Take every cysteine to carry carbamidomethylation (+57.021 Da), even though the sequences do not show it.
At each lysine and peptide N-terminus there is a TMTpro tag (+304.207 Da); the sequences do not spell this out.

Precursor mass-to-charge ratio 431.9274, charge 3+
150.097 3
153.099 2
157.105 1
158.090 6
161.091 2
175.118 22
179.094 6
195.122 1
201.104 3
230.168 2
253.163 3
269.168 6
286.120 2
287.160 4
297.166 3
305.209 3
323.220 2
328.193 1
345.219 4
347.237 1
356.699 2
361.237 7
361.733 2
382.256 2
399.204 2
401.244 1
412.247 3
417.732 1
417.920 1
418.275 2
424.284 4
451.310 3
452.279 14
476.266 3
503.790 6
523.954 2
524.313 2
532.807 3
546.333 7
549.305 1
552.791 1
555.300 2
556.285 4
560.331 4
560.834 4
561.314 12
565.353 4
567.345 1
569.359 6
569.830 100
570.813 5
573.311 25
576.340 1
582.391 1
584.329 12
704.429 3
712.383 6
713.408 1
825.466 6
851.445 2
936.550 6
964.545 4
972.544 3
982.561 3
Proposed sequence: FIRPMGLR
Confidence: high
Other possibilities: none
Elemental formula: C53[13C]7H101N15[15N]2O12S
Precursor mass error: -8.3 ppm
Intensity explained: 36%
Bonds covered: 5 of 7
Measured neutral mass: 1292.760 Da
Stretches of unproven order: I2-R3, P4-M5
Ions assigned:
158.090 → y1-NH3
175.118 → y1
286.120 → int PMG
287.160 → y5++
305.209 → cleaved tag
328.193 → y3-NH3
345.219 → y3
356.699 → y6-NH3++
361.237 → b3++
399.204 → int PMGL
401.244 → b4-NH3++
424.284 → a1
452.279 → b1
503.790 → b6++
556.285 → y5-NH3
560.331 → b7++
560.834 → b7++ isotope
573.311 → y5
704.429 → b3-NH3
712.383 → y6-NH3
825.466 → y7-NH3

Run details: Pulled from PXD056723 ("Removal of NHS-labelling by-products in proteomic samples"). Species listed for the study: Homo sapiens and Bos taurus. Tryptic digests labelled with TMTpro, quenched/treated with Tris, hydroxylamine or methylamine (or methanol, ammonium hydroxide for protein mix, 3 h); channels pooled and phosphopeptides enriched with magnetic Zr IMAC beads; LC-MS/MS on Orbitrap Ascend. Conditions of this sample: strain: Expi293; material: cell line tryptic peptides; treatment: Tris quench. The proteins underwent trypsin digestion. MS instrument: Orbitrap Ascend | fragmentation: HCD.